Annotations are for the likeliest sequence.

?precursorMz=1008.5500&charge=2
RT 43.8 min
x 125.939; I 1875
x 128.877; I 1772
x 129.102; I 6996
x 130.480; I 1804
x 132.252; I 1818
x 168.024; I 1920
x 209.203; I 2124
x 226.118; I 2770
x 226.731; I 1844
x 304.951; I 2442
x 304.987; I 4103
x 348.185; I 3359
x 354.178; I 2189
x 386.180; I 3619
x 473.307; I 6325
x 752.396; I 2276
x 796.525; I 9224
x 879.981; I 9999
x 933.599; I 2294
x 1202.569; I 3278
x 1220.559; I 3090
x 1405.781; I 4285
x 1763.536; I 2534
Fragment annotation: 473.307 = y5 | 796.525 = y8 | 933.599 = y9 | 1405.781 = y13 | 879.981 = y16^2 | 1220.559 = b10 | 129.102 = y1-H2O | 1202.569 = b10-H2O | 226.118 = int. PQ | 354.178 = int. PQQ | 386.180 = int. FTH
First choice: EKPQQHSFTHPLLAAALK (fairly confident, 90%)
Mods: none
Theoretical neutral mass: 2015.0952 Da
Precursor mass error: -4.9 ppm
Cleavages seen: 5 of 17
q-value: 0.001
Organism: Mus musculus
Residues the ladder does not order: E1-K2, P3-Q5, H6-T9, P11-L13, A14-K18

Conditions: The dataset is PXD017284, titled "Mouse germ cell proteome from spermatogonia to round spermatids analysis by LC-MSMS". The sample was taken from Mus musculus. The sample: material: male germ cells; fraction: fraction 5. Peptides were produced with trypsin as the protease. The measurements used Q Exactive HF as the mass spectrometer and HCD for fragmentation.